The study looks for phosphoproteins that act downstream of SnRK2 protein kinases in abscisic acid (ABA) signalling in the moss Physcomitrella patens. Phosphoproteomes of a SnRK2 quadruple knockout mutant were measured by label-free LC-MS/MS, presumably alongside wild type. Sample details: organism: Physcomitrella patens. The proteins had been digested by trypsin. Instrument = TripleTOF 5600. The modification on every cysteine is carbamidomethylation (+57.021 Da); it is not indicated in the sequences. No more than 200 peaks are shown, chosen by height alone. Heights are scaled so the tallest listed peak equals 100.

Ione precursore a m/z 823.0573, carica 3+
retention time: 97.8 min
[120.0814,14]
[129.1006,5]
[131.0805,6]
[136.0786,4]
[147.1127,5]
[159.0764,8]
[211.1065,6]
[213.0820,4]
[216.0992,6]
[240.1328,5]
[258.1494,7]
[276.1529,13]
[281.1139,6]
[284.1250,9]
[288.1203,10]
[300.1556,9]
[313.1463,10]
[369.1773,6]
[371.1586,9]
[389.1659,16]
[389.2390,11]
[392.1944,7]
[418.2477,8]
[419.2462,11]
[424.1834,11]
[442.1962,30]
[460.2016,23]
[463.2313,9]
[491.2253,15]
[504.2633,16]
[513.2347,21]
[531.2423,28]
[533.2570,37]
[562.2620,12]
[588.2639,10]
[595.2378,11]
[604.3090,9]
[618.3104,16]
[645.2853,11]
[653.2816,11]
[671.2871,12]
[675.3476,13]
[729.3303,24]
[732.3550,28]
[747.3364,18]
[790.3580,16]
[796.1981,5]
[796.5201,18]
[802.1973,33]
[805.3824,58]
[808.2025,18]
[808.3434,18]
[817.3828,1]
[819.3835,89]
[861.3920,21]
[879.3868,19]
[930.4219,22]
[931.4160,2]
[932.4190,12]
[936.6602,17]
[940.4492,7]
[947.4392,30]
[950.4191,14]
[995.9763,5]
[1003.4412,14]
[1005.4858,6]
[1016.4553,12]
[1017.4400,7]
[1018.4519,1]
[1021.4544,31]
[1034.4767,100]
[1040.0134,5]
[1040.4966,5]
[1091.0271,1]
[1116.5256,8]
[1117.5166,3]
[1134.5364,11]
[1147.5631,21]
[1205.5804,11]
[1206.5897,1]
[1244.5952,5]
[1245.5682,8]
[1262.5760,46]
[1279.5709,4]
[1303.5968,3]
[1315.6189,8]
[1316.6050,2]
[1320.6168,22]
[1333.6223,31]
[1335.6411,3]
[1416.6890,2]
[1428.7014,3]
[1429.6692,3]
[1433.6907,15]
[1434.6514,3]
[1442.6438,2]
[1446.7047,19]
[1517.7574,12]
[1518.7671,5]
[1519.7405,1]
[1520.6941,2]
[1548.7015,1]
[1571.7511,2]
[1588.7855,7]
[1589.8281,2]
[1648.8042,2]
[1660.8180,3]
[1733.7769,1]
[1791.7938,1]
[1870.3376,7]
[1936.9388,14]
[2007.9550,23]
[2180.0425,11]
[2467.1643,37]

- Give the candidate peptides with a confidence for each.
  SAETAAGGYAAALADLSQSNNDLEK (99%)

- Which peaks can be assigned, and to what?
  [(129.1006, "y1-18"), (131.0805, "a2"), (136.0786, "Y immonium"), (147.1127, "y1"), (159.0764, "b2"), (216.0992, "int(SQ)"), (258.1494, "y2-18"), (276.1529, "y2"), (288.1203, "b3"), (300.1556, "int(LAD)"), (371.1586, "b4-18"), (389.1659, "b4"), (389.2390, "y3"), (442.1962, "b5-18"), (460.2016, "b5"), (504.2633, "y4"), (513.2347, "b6-18"), (531.2423, "b6"), (588.2639, "b7"), (618.3104, "y5"), (645.2853, "b8"), (732.3550, "y6"), (808.3434, "b9"), (817.3828, "p-17^3"), (819.3835, "y7"), (879.3868, "b10"), (930.4219, "y8-17"), (932.4190, "b11-18"), (940.4492, "y18^2"), (947.4392, "y8"), (950.4191, "b11"), (995.9763, "y20-17^2"), (1003.4412, "b12-18"), (1016.4553, "y9-18"), (1017.4400, "y9-17"), (1018.4519, "y9-17 M+1"), (1021.4544, "b12"), (1034.4767, "y9"), (1040.0134, "y21^2"), (1116.5256, "b13-18"), (1134.5364, "b13"), (1147.5631, "y10"), (1205.5804, "b14"), (1206.5897, "b14 M+1"), (1244.5952, "y11-18"), (1245.5682, "y11-17"), (1262.5760, "y11"), (1315.6189, "y12-18"), (1316.6050, "y12-17"), (1320.6168, "b15"), (1333.6223, "y12"), (1428.7014, "y13-18"), (1429.6692, "y13-17"), (1433.6907, "b16"), (1446.7047, "y13"), (1517.7574, "y14"), (1518.7671, "y14 M+1"), (1520.6941, "b17"), (1571.7511, "y15-17"), (1588.7855, "y15"), (1648.8042, "b18"), (1936.9388, "y19"), (2007.9550, "y20"), (2180.0425, "y22"), (2467.1643, "p")]

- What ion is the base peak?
  The identity of the m/z 1034.4767 peak is y9: the last 9 residues (SQSNNDLEK), charge 1+.